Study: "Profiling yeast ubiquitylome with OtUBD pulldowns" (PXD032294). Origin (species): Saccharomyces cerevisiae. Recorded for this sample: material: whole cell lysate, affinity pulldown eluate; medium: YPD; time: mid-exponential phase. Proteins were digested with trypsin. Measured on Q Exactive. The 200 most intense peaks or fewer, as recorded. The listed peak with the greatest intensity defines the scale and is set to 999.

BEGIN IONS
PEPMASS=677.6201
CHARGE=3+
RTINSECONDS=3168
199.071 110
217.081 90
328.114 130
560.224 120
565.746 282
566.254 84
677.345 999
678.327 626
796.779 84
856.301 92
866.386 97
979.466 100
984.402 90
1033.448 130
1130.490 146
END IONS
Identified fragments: 1033.448 [y9]; 1130.490 [y10]; 565.746 [y10++]; 217.081 [b2]; 199.071 [b2-H2O]; 328.114 [b3-H2O]
Possible sequences: {"DTEYQYTPPDDNSDDKK": 0.60, "none of these": 0.40}
Measured neutral mass: 2029.838 Da